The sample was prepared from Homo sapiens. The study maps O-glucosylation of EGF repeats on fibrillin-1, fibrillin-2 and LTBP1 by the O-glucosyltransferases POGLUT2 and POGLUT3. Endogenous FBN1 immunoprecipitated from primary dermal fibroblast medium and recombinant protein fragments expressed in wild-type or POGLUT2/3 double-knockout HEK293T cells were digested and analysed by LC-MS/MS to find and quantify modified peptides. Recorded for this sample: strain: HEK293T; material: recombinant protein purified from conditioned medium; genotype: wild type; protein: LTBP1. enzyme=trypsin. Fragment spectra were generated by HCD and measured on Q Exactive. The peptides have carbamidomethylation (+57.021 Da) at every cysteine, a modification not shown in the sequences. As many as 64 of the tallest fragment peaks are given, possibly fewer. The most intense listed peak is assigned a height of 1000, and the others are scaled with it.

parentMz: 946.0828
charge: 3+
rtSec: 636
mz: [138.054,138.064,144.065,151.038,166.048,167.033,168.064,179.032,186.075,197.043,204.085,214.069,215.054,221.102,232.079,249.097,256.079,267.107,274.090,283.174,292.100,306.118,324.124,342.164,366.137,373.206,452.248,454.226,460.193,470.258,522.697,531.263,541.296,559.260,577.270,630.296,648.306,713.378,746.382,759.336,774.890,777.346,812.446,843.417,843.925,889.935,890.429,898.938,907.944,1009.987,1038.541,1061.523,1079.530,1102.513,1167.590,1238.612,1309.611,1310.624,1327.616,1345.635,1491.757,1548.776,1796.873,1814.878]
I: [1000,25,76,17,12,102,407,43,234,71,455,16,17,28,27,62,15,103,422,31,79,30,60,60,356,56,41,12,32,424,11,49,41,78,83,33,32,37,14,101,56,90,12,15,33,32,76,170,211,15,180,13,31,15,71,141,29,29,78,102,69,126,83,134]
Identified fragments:
y3 +PEK	373.206
y4 +P	470.258
y5 +A	541.296
y7 +AT	713.378
y8 +V	812.446
y10 +PE	1038.541
y11 +E	1167.590
y12 +A	1238.612
y15 +PGV	1491.757
y15++	746.382
y16 +G	1548.776
y16++	774.890
y17++ +H	843.417
b2 +EH	267.107
b3 +G	324.124
b6 +PGV	577.270
b7 +A	648.306
b8 +E	777.346
b11 +PEV	1102.513
b14 +ATA	1345.635
y4-H2O	452.248
b2-H2O	249.097
b3-H2O	306.118
b5-H2O	460.193
b6-H2O	559.260
b7-H2O	630.296
b8-H2O	759.336
b14-H2O	1327.616
oxonium HexNAc fragment	138.054
oxonium HexNAc fragment	144.065
oxonium HexNAc-2H2O	168.064
oxonium HexNAc-H2O	186.075
oxonium HexNAc	204.085
oxonium NeuAc-H2O	274.090
oxonium NeuAc	292.100
oxonium HexHexNAc	366.137
Y0++	907.944
Y0	1814.878
int(PGVAE)	454.226
First choice: EHGPGVAEPEVAT(+1021.36)APPEK (0.90)
Theoretical neutral mass: 2835.2445 Da
Explained intensity: 84%
Bonds covered: 11 of 17
Species: Homo sapiens
Neutral mass: 2835.227 Da